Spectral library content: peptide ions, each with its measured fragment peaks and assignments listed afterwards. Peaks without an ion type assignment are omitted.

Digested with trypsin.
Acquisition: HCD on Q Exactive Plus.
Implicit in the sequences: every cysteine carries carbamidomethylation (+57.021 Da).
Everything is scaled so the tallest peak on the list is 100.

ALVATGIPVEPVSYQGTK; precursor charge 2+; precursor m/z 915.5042
129.102;16[y(1)-18] 130.085;5[y(1)-17] 136.075;13[imm Y] 143.116;4[VA-28 internal]
147.112;9[y(1)] 157.132;5[a(2)] 169.132;3[PV-28 internal] 171.112;5[VA internal]
173.091;4[AT internal] 185.127;15[b(2)] 197.127;6[PV internal] 212.101;3[ATG-18 internal]
213.158;3[LV internal] 230.112;4[ATG internal] 284.194;12[b(3)] 326.167;6[PVE internal]
343.195;8[ATGI internal] 355.231;7[b(4)] 433.236;4[y(4)] 438.270;3[b(5)-18]
456.282;4[b(5)] 485.307;4[a(6)] 495.290;15[b(6)-18] 513.301;17[b(6)]
575.282;4[PVSYQ internal] 596.300;6[y(5)] 598.390;4[a(7)] 602.810;4[y(11)(2+)]
608.373;8[b(7)-18] 626.388;4[b(7)] 683.331;14[y(6)] 879.451;32[y(8)]
990.488;3[y(9)-18] 1008.489;9[y(9)] 1107.560;3[y(10)] 1186.599;6[y(11)-18]
1204.614;100[y(11)] 1374.729;7[y(13)] 1475.766;5[y(14)]
Est. probability: 0.99

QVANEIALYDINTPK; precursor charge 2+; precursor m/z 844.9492
129.102;96[y(1)-18] 130.086;34[y(1)-17] 136.075;94[imm Y] 143.116;17[VA-28 internal]
147.112;61[y(1)] 171.111;20[VA internal] 186.087;28[AN internal] 200.138;98[a(2)]
201.123;52[DI-28 internal] 210.122;25[b(2)-18] 216.096;18[NT internal] 226.153;16[y(2)-18]
228.133;52[b(2)] 229.116;16[DI internal] 244.092;31[NE internal] 244.164;61[y(2)]
281.158;16[b(3)-18] 282.143;18[b(3)-17] 299.170;24[b(3)] 315.128;20[ANE internal]
345.210;17[y(3)] 396.186;26[b(4)-17] 459.256;24[y(4)] 524.241;23[b(5)-18]
525.228;80[b(5)-17] 572.341;32[y(5)] 687.364;30[y(6)] 708.361;16[b(7)-18]
835.935;25[precursor-18(2+)] 836.431;28[precursor-17(2+)] 850.429;59[y(7)] 963.510;51[y(8)]
1034.545;100[y(9)] 1099.533;17[b(10)-18] 1147.635;49[y(10)] 1390.717;19[y(12)]
1461.752;35[y(13)]
Est. probability: 0.99

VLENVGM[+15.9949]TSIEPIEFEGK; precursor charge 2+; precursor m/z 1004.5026
147.112;21[y(1)] 183.148;8[PI-28 internal] 185.164;34[a(2)] 186.122;15[y(2)-18]
201.122;9[SI internal] 204.133;28[y(2)] 211.143;7[PI internal] 213.158;37[b(2)]
214.117;10[NV internal] 215.137;7[LE-28 internal] 216.096;8[EN-28 internal] 243.132;15[LE internal]
244.091;22[EN internal] 315.164;11[y(3)-18] 325.150;6[ENV-18 internal] 333.174;12[y(3)]
340.186;10[IEP internal] 342.200;11[b(3)] 343.159;11[ENV internal] 357.173;13[LEN internal]
428.249;10[a(4)] 456.244;27[b(4)] 480.242;30[y(4)] 527.319;8[a(5)]
538.287;6[b(5)-17] 555.310;18[b(5)] 609.287;28[y(5)] 616.294;12[PIEFE internal]
801.414;6[y(7)-18] 819.419;100[y(7)] 930.448;17[y(8)-18] 948.462;33[y(8)]
1061.546;18[y(9)] 1148.579;26[y(10)] 1249.624;27[y(11)] 1332.663;6[y(12)-64]
1389.676;33[y(13)-64] 1396.653;8[y(12)] 1435.682;8[y(13)-18] 1453.683;33[y(13)]
1488.751;7[y(14)-64] 1552.746;9[y(14)]
Est. probability: 0.99